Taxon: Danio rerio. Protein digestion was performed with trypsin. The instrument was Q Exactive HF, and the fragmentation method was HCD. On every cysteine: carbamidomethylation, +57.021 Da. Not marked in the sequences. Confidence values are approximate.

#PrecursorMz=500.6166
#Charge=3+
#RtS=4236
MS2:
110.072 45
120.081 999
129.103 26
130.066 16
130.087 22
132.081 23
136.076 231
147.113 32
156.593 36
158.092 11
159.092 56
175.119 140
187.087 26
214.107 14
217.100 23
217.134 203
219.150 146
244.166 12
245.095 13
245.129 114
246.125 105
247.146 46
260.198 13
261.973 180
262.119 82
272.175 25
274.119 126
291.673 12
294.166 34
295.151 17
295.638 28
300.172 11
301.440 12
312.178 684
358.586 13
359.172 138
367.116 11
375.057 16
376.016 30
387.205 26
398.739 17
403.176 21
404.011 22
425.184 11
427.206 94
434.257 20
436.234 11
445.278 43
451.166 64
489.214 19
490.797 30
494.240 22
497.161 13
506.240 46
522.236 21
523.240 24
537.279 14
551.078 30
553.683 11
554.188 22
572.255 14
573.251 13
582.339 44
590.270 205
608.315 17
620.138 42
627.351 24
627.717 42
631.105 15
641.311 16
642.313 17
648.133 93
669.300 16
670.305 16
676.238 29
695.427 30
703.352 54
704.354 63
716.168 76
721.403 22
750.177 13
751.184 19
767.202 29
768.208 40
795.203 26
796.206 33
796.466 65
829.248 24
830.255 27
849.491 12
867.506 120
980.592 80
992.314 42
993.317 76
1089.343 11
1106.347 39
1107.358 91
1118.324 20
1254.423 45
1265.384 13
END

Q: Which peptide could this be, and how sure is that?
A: VFSWLATLHGGAIK 99%

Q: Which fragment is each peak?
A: 120.081 = imm F, 219.150 = a2, 867.506 = y9, 980.592 = y10, 796.466 = y8, 159.092 = imm W, 247.146 = b2, 110.072 = imm H, 582.339 = y6, 445.278 = y5, 147.113 = y1, 695.427 = y7, 490.797 = y10++, 387.205 = internal SWL, 129.103 = y1-H2O, 627.351 = y12++, 130.087 = y1-NH3, 434.257 = y9++, 398.739 = y8++, 260.198 = y2, 291.673 = y6++, 849.491 = y9-H2O

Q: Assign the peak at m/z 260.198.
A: At m/z 260.198: y2, corresponding to the last 2 residues (IK), charge 1+.

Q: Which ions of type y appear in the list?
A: y1, y2, y5, y6, y7, y8, y9, y10 and y12.

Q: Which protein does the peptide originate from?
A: Cytochrome c oxidase subunit 1 (mt-co1, Q9MIY8), residues 320 to 333.

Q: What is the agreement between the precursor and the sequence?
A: Computed m/z 500.6172, giving -1.1 ppm error.